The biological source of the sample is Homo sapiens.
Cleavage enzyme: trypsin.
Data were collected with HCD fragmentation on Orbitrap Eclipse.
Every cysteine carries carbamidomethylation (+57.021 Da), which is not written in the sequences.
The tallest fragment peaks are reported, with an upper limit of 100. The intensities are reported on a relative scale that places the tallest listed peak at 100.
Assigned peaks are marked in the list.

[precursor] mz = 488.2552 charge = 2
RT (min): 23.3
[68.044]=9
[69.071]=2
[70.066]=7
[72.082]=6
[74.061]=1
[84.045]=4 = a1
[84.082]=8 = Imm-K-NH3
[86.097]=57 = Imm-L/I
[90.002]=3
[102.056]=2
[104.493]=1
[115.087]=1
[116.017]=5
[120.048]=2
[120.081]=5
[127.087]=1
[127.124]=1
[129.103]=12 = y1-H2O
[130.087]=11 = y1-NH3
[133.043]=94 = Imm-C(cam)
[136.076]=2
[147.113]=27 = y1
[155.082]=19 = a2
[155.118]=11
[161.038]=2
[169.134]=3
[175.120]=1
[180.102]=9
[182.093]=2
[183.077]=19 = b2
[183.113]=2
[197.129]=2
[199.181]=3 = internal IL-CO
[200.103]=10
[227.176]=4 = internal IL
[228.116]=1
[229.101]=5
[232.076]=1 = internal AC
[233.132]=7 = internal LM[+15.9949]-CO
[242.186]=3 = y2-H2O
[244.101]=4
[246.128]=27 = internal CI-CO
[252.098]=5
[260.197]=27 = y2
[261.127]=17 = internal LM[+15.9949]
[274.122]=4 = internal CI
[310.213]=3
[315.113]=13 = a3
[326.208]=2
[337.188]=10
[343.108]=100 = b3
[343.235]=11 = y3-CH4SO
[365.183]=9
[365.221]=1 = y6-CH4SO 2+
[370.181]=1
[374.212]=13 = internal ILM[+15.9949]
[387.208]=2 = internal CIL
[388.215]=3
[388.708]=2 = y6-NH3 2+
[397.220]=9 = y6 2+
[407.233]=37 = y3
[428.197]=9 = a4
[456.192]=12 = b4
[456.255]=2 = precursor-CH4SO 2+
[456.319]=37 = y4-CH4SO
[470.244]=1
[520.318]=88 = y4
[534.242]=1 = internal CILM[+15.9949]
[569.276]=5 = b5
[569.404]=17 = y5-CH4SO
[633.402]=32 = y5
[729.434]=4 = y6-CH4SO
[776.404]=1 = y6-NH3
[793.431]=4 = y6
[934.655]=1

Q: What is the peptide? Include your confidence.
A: [-17.0265]-QACILM[+15.9949]IK - 0.99

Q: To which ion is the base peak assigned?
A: The peak at m/z 343.108 is assigned to b3, which represents the first 3 residues (QAC), charge 1+.

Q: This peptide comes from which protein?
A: Myosin-11 (MYH11, P35749), residues 745 to 752.